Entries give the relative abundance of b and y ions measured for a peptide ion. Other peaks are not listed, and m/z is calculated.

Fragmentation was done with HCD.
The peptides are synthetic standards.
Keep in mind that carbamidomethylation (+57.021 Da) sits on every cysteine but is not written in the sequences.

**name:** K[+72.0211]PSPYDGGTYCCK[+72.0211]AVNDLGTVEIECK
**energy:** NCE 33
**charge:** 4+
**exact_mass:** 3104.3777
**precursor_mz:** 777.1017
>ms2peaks
147.113, 2 [y1]; 307.143, 4 [y2]; 323.166, 14 [b5²⁺]; 482.261, 12 [b4]; 549.270, 2 [y4];
645.324, 30 [b5]; 760.351, 100 [b6]; 1065.979, 4 [y17²⁺]; 1335.607, 10 [b23²⁺]

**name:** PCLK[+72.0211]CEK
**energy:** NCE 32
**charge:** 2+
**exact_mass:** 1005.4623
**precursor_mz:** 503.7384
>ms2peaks
147.113, 100 [y1]; 276.155, 28 [y2]; 436.186, 4 [y3]; 571.291, 1 [b4]; 860.364, 5 [b6]

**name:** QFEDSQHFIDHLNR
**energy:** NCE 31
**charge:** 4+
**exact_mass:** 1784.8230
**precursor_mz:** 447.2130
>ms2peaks
175.119, 62 [y1]; 201.627, 2 [y3²⁺]; 270.156, 70 [y4²⁺]; 289.162, 80 [y2]; 327.670, 18 [y5²⁺];
351.186, 47 [y8³⁺]; 384.212, 22 [y6²⁺]; 402.246, 78 [y3]; 422.883, 76 [y10³⁺]; 457.746, 100 [y7²⁺];
461.225, 36 [y11³⁺]; 510.215, 2 [b8²⁺]; 520.204, 2 [b4]; 526.275, 73 [y8²⁺]; 539.305, 54 [y4];
553.262, 12 [y13³⁺]; 590.305, 22 [y9²⁺]; 607.236, 9 [b5]; 624.270, 3 [b10²⁺]; 633.821, 13 [y10²⁺];
654.332, 51 [y5]; 691.334, 14 [y11²⁺]; 735.294, 2 [b6]; 749.341, 5 [b12²⁺]; 755.855, 6 [y12²⁺];
767.416, 28 [y6]; 914.484, 16 [y7]; 1051.543, 9 [y8]

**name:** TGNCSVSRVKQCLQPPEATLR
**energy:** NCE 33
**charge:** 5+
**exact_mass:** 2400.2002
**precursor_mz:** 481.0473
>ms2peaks
159.076, 59 [b2]; 175.119, 39 [y1]; 195.129, 2 [y3²⁺]; 288.203, 9 [y2]; 389.251, 29 [y3];
456.251, 6 [y8²⁺]; 460.288, 100 [y4]; 572.615, 2 [b15³⁺]; 589.330, 76 [y5]; 745.864, 19 [b13²⁺];
748.384, 2 [y19³⁺]; 783.436, 3 [y7]

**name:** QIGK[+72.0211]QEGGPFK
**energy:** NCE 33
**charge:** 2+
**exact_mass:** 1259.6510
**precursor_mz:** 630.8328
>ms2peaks
147.113, 24 [y1]; 242.150, 9 [b2]; 294.181, 6 [y2]; 299.171, 15 [b3]; 391.234, 21 [y3];
448.255, 17 [y4]; 481.751, 5 [y8²⁺]; 499.287, 3 [b4]; 505.277, 39 [y5]; 634.320, 36 [y6];
762.378, 42 [y7]; 870.432, 1 [b8]; 962.494, 11 [y8]; 1019.516, 100 [y9]; 1132.600, 7 [y10]

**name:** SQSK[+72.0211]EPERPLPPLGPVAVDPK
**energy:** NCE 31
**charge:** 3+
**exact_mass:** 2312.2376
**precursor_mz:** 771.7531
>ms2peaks
147.113, 28 [y1]; 216.098, 38 [b2]; 244.166, 100 [y2]; 303.130, 10 [b3]; 359.193, 12 [y3];
503.246, 4 [b4]; 507.746, 5 [b8²⁺]; 529.298, 2 [y5]; 545.319, 8 [y11²⁺]; 556.273, 5 [b9²⁺];
612.815, 7 [b10²⁺]; 632.289, 4 [b5]; 661.341, 7 [b11²⁺]; 725.419, 5 [y7]; 729.341, 3 [b6];
766.409, 6 [b13²⁺]; 782.441, 8 [y8]; 792.959, 5 [y15²⁺]; 841.485, 20 [y16²⁺]; 895.525, 3 [y9];
906.007, 5 [y17²⁺]; 928.499, 1 [b17²⁺]; 978.033, 3 [b18²⁺]; 992.578, 6 [y10]; 1006.065, 5 [y18²⁺];
1049.581, 26 [y19²⁺]; 1084.073, 1 [b20²⁺]; 1089.630, 9 [y11]; 1111.538, 2 [b9]; 1113.610, 1 [y20²⁺];
1224.622, 9 [b10]; 1321.675, 1 [b11]; 1531.812, 1 [b13]; 1855.991, 7 [b17]

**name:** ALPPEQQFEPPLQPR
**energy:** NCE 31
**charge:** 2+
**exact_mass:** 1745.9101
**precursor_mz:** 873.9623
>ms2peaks
175.119, 8 [y1]; 185.128, 3 [b2]; 272.172, 5 [y2]; 282.181, 1 [b3]; 379.234, 1 [b4];
400.230, 5 [y3]; 513.314, 2 [y4]; 556.298, 1 [y9²⁺]; 610.367, 2 [y5]; 636.335, 1 [b6];
684.849, 1 [y11²⁺]; 707.420, 25 [y6]; 733.375, 5 [y12²⁺]; 764.394, 1 [b7]; 781.902, 100 [y13²⁺];
836.462, 4 [y7]; 838.444, 1 [y14²⁺]; 911.462, 1 [b8]; 983.531, 4 [y8]; 1040.505, 1 [b9];
1111.589, 2 [y9]; 1239.648, 2 [y10]; 1347.694, 1 [b12]; 1368.691, 3 [y11]; 1465.743, 5 [y12];
1475.753, 1 [b13]; 1562.796, 1 [y13]

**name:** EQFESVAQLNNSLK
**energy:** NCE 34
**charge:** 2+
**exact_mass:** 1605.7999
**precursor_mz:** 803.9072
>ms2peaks
147.113, 29 [y1]; 258.108, 58 [b2]; 260.197, 13 [y2]; 347.229, 22 [y3]; 405.177, 9 [b3];
444.251, 5 [y8²⁺]; 461.272, 21 [y4]; 575.315, 47 [y5]; 688.399, 47 [y6]; 816.457, 24 [y7];
887.495, 100 [y8]; 986.563, 42 [y9]; 1073.595, 67 [y10]; 1202.638, 25 [y11]; 1349.706, 36 [y12]